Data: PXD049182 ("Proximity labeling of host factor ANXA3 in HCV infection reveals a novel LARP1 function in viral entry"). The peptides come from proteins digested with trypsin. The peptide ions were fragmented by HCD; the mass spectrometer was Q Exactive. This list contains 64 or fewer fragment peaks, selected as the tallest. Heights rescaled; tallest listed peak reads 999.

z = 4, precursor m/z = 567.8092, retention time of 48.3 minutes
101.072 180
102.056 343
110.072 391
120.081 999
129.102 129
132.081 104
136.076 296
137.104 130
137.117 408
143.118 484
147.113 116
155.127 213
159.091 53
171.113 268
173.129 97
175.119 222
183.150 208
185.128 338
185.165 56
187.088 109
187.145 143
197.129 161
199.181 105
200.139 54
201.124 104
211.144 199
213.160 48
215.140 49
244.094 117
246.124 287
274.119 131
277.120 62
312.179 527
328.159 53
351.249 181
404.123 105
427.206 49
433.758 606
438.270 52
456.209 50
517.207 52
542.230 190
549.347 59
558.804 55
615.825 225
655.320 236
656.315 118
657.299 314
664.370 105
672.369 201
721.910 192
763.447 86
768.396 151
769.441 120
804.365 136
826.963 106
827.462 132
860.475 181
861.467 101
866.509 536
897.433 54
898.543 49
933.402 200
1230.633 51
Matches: {"VC[Carbamidomethyl]ENIPIVLC[Carbamidomethyl]GNK[Label:13C(6)15N(2)]VDIK[Label:13C(6)15N(2)]DR[Label:13C(6)15N(4)]": "probable"}
Elemental formula: C77[13C]18H164N20[15N]8O30S2
Calculated mass: 2267.1976 Da
Precursor error: +4.4 ppm
Bonds covered: 8 of 18
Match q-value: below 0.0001
Protein: GTP-binding nuclear protein Ran (RAN, P62826)
Residues: 111-129
Precursor neutral mass: 2267.208 Da
Stretches of unproven order: V1-I5, P6-I7, C10-K13, I16-D18
Labelled peaks:
- 102.056: imm E
- 185.128: y1
- 549.347: y4
- 615.825: y10++
- 664.370: y5
- 672.369: y11++
- 721.910: y12++
- 763.447: y6
- 769.441: y13-H2O++
- 826.963: y14++
- 827.462: y14++ iso1
- 1230.633: y10